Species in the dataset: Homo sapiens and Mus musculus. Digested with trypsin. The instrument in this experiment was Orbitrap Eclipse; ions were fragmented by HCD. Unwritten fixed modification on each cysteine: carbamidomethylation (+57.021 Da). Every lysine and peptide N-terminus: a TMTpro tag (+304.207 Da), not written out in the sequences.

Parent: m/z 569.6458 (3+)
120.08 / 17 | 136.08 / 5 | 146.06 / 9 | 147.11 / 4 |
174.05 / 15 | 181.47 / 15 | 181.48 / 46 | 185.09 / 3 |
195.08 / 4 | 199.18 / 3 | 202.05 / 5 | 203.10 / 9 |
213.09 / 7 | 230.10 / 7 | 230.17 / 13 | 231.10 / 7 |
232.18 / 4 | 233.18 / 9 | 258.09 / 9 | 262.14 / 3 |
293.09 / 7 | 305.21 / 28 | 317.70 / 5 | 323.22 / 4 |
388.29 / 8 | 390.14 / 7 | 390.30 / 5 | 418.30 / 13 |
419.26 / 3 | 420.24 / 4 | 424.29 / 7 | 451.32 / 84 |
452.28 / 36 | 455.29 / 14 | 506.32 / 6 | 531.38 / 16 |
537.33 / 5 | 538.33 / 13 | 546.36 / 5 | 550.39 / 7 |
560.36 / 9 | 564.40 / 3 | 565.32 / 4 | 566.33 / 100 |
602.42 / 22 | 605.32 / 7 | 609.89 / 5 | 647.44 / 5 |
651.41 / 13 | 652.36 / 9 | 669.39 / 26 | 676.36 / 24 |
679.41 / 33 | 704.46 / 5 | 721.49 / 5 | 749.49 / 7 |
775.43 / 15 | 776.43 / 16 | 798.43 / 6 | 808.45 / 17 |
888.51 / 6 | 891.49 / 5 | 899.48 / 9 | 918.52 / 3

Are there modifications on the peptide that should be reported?
Yes, this peptide has dioxidation on W7.

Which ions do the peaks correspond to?
120.08 is imm. F; 203.10 is internal-ET-CO; 213.09 is internal-ET-H2O; 231.10 is internal-ET; 305.21 is tag ion; 424.29 is a1; 451.32 is y1; 452.28 is b1; 538.33 is a2; 566.33 is b2; 651.41 is a3; 652.36 is y2-NH3; 669.39 is y2; 679.41 is b3; 798.43 is y3; 808.45 is b4; 891.49 is b5-H2O; 899.48 is y4

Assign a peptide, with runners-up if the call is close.
FNLETEW(diox)K
Assignment confidence: good, 90%

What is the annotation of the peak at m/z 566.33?
The peak at m/z 566.33 belongs to b2, i.e. the first 2 residues (FN), charge 1+.